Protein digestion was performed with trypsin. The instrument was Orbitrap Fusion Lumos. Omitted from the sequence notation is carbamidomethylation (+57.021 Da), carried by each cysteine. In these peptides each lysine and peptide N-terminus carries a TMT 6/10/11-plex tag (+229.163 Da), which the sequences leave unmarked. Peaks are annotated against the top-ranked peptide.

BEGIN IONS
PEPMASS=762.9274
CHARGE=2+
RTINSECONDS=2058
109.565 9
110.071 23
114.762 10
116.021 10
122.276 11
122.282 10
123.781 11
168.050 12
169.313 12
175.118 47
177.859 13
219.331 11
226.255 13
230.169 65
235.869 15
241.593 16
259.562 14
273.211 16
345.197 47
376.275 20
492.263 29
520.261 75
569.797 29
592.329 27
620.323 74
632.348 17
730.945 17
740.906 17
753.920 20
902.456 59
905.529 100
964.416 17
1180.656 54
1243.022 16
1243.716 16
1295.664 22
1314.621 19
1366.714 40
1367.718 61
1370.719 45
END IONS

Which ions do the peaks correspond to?
110.071	imm(H)
175.118	y(1)
230.169	whole tag
345.197	b(1)
492.263	b(2)
520.261	b(7)++
569.797	b(8)++
592.329	a(3)
620.323	b(3)
632.348	int(PGQHVI)
753.920	parent-H2O++
902.456	b(6)
905.529	y(8)
1180.656	y(10)

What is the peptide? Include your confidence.
DFQPGQHVIVR (99%)

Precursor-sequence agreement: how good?
The theoretical value, m/z 762.9279, yields a relative error of -0.6 ppm.